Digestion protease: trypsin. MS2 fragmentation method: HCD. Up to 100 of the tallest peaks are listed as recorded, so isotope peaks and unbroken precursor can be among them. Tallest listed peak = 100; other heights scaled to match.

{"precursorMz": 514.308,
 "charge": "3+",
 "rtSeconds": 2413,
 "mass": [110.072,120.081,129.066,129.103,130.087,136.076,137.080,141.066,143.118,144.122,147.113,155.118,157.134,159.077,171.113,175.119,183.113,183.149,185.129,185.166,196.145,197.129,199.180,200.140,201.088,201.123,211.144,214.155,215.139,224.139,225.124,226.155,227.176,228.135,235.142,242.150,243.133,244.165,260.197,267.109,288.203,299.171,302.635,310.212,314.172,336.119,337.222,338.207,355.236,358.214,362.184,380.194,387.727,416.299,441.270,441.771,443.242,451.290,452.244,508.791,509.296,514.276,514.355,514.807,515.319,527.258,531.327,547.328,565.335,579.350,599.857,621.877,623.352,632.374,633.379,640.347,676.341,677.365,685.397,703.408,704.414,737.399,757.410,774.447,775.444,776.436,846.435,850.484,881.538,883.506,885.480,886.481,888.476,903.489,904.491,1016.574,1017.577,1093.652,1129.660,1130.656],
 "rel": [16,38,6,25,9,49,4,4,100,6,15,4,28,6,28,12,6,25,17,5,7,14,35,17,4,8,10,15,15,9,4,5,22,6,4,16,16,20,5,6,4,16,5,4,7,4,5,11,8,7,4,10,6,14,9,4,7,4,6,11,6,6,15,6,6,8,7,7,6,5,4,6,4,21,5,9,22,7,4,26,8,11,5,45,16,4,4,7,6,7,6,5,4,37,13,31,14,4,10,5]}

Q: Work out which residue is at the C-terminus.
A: K (lysine).

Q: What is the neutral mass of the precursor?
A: The expression (m/z − 1.00728) × 3 evaluates to 1539.902 Da.

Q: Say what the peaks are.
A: 129.103 is y1-H2O+, 130.087 is y1-NH3+, 143.118 is a2+, 144.122 is a2+ iso1, 147.113 is y1+, 171.113 is b2+, 200.140 is y3-NH3++, 260.197 is y2+, 299.171 is b3+, 314.172 is internal LEA, 355.236 is internal LQL, 387.727 is y7++, 416.299 is y3+, 443.242 is y8-H2O++, 452.244 is y8++, 508.791 is y9++, 509.296 is y9++ iso1, 531.327 is y4+, 565.335 is y10++, 621.877 is y11++, 632.374 is y5+, 633.379 is y5+ iso1, 685.397 is y6-H2O+, 703.408 is y6+, 704.414 is y6+ iso1, 774.447 is y7+, 775.444 is y7+ iso1, 885.480 is y8-H2O+, 886.481 is y8-H2O+ iso1, 903.489 is y8+, 904.491 is y8+ iso1, 1016.574 is y9+, 1017.577 is y9+ iso1, 1129.660 is y10+, 1130.656 is y10+ iso1

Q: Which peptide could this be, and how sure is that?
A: GLQLILEAATDRIK
Confidence: 99%
Other candidates: nothing close

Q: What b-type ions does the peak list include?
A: b2 and b3.

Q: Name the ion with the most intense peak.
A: That peak, m/z 143.118, is a2+: the first 2 residues (GL), charge 1+, minus CO.

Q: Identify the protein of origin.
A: Annexin (EmuJ_000111500, A0A087VYF1), residues 240 to 253.